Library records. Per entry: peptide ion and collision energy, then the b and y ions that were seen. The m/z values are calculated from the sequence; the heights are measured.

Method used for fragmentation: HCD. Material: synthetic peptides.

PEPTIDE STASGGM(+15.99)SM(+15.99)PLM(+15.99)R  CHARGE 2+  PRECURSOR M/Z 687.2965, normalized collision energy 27
175.119; 0.10 <y1> / 189.087; 0.15 <b2> /
260.124; 0.09 <b3> / 322.154; 0.14 <y2> /
347.156; 0.14 <b4> / 404.178; 0.03 <b5> /
457.201; 0.04 <y7^2> / 461.199; 0.02 <b6> /
485.711; 0.06 <y8^2> / 514.222; 0.11 <y9^2> /
532.291; 1.00 <y4> / 557.738; 0.42 <y10^2> /
593.257; 0.51 <y11^2> / 608.234; 0.04 <b7> /
643.781; 0.08 <y12^2> / 679.327; 0.16 <y5> /
695.266; 0.04 <b8> / 766.359; 0.34 <y6> /
842.302; 0.09 <b9> / 913.394; 0.11 <y7> /
970.415; 0.23 <y8> / 1027.437; 0.45 <y9> /
1052.439; 0.01 <b11> / 1114.469; 0.36 <y10> /
1185.506; 0.14 <y11> / 1199.474; 0.02 <b12>

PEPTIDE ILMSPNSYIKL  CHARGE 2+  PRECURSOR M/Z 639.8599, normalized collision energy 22
132.102; 0.01 <y1> / 227.175; 0.66 <b2> /
260.197; 0.20 <y2> / 358.216; 0.10 <b3> /
373.281; 0.03 <y3> / 417.740; 0.05 <y7^2> /
445.248; 0.09 <b4> / 461.256; 0.02 <y8^2> /
526.776; 0.19 <y9^2> / 536.344; 0.01 <y4> /
574.313; 0.05 <b10^2> / 583.318; 0.09 <y10^2> /
623.376; 0.02 <y5> / 656.344; 0.01 <b6> /
834.472; 0.29 <y7> / 906.439; 0.04 <b8> /
921.504; 0.42 <y8> / 1019.523; 0.16 <b9> /
1052.544; 1.00 <y9> / 1147.618; 0.01 <b10> /
1165.629; 0.10 <y10>

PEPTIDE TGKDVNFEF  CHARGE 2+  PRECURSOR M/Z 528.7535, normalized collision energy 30
159.076; 0.05 <b2> / 166.086; 1.00 <y1> /
287.171; 0.04 <b3> / 295.129; 0.07 <y2> /
308.158; 0.07 <b6^2> / 381.693; 0.06 <b7^2> /
402.198; 0.08 <b4> / 442.197; 0.02 <y3> /
446.214; 0.04 <b8^2> / 501.267; 0.17 <b5> /
615.310; 0.44 <b6> / 655.309; 0.02 <y5> /
762.378; 0.45 <b7> / 891.421; 0.21 <b8> /
898.430; 0.02 <y7> / 955.452; 0.02 <y8>

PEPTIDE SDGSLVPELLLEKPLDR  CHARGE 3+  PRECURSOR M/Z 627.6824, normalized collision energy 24
175.119; 0.02 <y1> / 203.066; 0.17 <b2> /
260.088; 0.05 <b3> / 347.120; 0.07 <b4> /
460.204; 0.06 <b5> / 500.283; 0.02 <y4> /
548.840; 0.02 <y9^2> / 559.272; 0.07 <b6> /
661.888; 1.00 <y11^2> / 711.422; 0.45 <y12^2> /
757.420; 0.02 <y6> / 767.964; 0.26 <y13^2> /
811.480; 0.07 <y14^2> / 839.991; 0.34 <y15^2> /
870.504; 0.02 <y7> / 897.504; 0.02 <y16^2> /
1322.768; 0.02 <y11>